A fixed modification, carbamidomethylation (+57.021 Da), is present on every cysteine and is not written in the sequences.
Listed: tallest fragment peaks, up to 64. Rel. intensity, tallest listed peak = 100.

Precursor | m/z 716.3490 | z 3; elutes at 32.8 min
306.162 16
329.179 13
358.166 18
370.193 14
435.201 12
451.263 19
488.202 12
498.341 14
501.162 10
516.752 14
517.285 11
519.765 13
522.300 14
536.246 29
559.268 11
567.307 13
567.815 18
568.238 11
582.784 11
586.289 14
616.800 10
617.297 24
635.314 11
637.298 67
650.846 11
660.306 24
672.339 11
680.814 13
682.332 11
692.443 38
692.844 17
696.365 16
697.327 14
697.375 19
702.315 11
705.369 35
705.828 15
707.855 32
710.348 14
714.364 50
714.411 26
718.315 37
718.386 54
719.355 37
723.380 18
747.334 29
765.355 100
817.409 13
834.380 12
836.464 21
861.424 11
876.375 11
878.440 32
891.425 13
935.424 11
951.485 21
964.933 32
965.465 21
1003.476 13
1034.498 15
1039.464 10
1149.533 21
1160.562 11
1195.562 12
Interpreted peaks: 765.355 y6 | 637.298 y5 | 705.369 b7-H2O | 878.440 y7 | 747.334 y6-H2O | 536.246 y4 | 965.465 y8 | 836.464 b8 | 951.485 b9 | 451.263 b4 | 723.380 b7 | 306.162 y2 | 1034.498 y9-H2O | 522.300 b5 | 710.348 precursor-H2O+++ | 329.179 SIQ internal | 519.765 b10++ | 435.201 y3 | 861.424 y7-NH3 | 635.314 b13++ | 582.784 b12-H2O++
Rank 1: LSHLASNIDSGSSIQTTEMR
Match confidence: 99%
PTMs: none | Chemical formula: C87H147N27O34S | Calculated monoisotopic mass: 2146.0324 Da | Precursor error: -3.4 ppm | Backbone bonds with an ion: 13 of 19 | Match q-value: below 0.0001 | Measured neutral mass: 2146.025 Da

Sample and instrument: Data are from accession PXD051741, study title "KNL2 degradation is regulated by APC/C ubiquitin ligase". The sample was sourced from Arabidopsis thaliana. Experimental condition: extract: IgG bead affinity purification, in-gel tryptic digest. The protease here was trypsin. Measurements were performed with maXis as the instrument.